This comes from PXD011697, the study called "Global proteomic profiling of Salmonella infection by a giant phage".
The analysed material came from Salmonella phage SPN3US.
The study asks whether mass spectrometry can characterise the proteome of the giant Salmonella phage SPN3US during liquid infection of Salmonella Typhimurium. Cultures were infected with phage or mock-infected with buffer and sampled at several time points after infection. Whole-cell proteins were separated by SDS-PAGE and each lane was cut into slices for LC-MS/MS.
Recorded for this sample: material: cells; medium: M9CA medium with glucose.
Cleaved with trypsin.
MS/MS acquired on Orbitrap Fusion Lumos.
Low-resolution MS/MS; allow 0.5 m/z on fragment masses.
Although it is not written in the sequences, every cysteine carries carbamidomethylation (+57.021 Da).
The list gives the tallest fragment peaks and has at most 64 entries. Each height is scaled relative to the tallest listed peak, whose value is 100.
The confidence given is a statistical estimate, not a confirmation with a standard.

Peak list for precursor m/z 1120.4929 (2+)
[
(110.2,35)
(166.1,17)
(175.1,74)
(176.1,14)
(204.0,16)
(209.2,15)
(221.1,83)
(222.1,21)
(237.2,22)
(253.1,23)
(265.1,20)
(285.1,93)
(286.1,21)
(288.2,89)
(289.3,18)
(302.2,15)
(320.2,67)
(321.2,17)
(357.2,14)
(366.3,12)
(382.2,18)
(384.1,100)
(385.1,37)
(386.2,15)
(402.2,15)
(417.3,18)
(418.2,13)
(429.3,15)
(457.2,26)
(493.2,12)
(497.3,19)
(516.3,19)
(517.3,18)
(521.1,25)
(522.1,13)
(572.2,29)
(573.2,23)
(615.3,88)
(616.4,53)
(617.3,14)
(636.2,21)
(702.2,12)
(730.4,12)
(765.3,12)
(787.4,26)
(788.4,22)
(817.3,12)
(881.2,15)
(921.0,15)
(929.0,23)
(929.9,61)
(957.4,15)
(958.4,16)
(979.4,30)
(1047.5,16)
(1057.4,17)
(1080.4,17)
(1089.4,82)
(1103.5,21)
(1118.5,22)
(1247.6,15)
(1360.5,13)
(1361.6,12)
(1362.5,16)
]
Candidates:
#1 M[Oxidation]HVHDENN[Deamidated]ECGIGDVVEIR	0.45
#2 M[Oxidation]HVHDEN[Deamidated]NECGIGDVVEIR	0.15
Marked peaks, assuming the first: 175.1 is y1; 288.2 is y2; 417.3 is y3; 516.3 is y4; 615.3 is y5; 730.4 is y6; 787.4 is y7; 957.4 is y9; 1361.6 is y12; 929.0 is y16++; 285.1 is b2; 384.1 is b3; 521.1 is b4; 636.2 is b5; 765.3 is b6; 493.2 is a4; 110.2 is imm(H); 385.1 is b3 isotope